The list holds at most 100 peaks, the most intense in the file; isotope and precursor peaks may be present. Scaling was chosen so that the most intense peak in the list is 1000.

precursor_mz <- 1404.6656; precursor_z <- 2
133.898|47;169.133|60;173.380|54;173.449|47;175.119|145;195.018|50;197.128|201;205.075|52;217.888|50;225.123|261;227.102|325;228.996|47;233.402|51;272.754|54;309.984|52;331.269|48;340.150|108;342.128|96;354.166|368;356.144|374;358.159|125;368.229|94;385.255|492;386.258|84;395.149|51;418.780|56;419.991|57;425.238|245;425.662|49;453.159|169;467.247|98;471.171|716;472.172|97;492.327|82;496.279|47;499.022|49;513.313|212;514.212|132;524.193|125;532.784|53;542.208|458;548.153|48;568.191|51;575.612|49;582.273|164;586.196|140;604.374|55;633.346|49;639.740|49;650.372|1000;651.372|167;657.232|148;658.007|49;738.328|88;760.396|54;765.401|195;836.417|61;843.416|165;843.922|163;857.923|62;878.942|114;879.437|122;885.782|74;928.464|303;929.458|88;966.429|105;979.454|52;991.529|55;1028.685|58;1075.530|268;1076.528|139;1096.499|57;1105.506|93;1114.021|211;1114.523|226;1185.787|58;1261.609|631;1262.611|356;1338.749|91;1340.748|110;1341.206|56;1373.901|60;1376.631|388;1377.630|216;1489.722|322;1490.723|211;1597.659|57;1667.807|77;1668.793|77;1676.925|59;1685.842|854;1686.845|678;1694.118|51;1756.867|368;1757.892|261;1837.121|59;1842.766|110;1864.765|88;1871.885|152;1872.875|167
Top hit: [-17.0265]-QLELDPEEDAPVLDWFYDHQPLR (confidence 0.99)
Formula: C129H182N30O41; Monoisotopic mass: 2807.3079 Da; Precursor mass error: +3.1 ppm; Explained intensity: 75%; Bond coverage: 17 of 22; Measured neutral mass: 2807.317 Da; Order not shown by the fragments: Q1-L2, P6-E8, P11-V12, P21-L22
What each peak is: 175.119 is y1 | 197.128 is a2 | 225.123 is b2 | 227.102 is PE internal | 340.150 is ELD-H2O internal | 342.128 is DPE internal | 354.166 is b3 | 356.144 is PEE internal | 358.159 is ELD internal | 368.229 is y3-NH3 | 385.255 is y3 | 386.258 is y3 M+1 | 425.238 is PVLD internal | 467.247 is b4 | 471.171 is DPEE internal | 472.172 is DPEE internal M+1 | 513.313 is y4 | 542.208 is PEEDA internal | 582.273 is b5 | 633.346 is y5-NH3 | 650.372 is y5 | 651.372 is y5 M+1 | 765.401 is y6 | 843.416 is y13^2 | 843.922 is y13^2 M+1 | 878.942 is y14^2 | 879.437 is y14^2 M+1 | 928.464 is y7 | 1075.530 is y8 | 1076.528 is y8 M+1 | 1105.506 is y18-NH3^2 | 1114.021 is y18^2 | 1114.523 is y18^2 M+1 | 1261.609 is y9 | 1262.611 is y9 M+1 | 1376.631 is y10 | 1377.630 is y10 M+1 | 1489.722 is y11 | 1490.723 is y11 M+1 | 1685.842 is y13 | 1686.845 is y13 M+1 | 1756.867 is y14 | 1871.885 is y15 | 1872.875 is y15 M+1

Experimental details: The sample material stems from Homo sapiens. Sample details: clinical group: histologically normal; time: fetal; material: testis; extract: basic reversed-phase peptide fractionation; method: basic reversed-phase fractionation, LTQ Orbitrap Elite; fraction: 06. Fragmentation used: HCD.